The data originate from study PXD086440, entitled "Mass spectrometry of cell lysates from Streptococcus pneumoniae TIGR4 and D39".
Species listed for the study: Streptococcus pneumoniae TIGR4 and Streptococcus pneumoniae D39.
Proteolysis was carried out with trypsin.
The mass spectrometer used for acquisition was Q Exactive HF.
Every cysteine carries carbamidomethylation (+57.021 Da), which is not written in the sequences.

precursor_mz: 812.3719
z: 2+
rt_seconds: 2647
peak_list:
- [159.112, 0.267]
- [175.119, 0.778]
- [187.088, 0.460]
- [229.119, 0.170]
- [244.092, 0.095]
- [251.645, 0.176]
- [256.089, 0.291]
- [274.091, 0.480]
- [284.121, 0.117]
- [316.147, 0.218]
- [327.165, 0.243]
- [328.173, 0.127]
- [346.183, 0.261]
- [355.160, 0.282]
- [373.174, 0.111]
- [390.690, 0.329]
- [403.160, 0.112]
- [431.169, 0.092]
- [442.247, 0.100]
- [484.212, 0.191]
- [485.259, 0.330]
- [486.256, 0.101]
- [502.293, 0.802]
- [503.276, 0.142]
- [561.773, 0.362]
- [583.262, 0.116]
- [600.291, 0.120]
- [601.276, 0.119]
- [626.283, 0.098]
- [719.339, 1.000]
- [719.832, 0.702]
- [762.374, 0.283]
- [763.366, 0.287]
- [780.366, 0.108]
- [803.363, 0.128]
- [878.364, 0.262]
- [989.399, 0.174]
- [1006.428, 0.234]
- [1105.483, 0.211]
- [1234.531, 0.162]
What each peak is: 175.119 -> y1+, 229.119 -> VE internal, 244.092 -> QD internal, 256.089 -> b3-H2O+, 328.173 -> GNR internal, 355.160 -> b4-H2O+, 373.174 -> b4+, 484.212 -> b5-H2O+, 485.259 -> y4-NH3+, 502.293 -> y4+, 561.773 -> y9++, 583.262 -> b6-H2O+, 600.291 -> y5-NH3+, 601.276 -> b6+, 626.283 -> y10++, 719.339 -> y12++, 762.374 -> y6-H2O+, 780.366 -> y6+, 803.363 -> precursor-H2O++, 878.364 -> y7-NH3+, 1006.428 -> y8-NH3+, 1105.483 -> y9-NH3+, 1234.531 -> y10-NH3+
Possible peptides:
1) ADSVEVQDYDGNRR | 99%
Mods: none; Matched intensity: 60%; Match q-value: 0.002; Protein match: Glutamine--fructose-6-phosphate aminotransferase [isomerizing] (glmS, Q97SQ9); Protein positions: 216-229; Taxon: Streptococcus pneumoniae; Precursor neutral mass: 1622.729 Da; Stretches of unproven order: A1-D2, S3-V4, Q7-D8, Y9-D10, G11-R13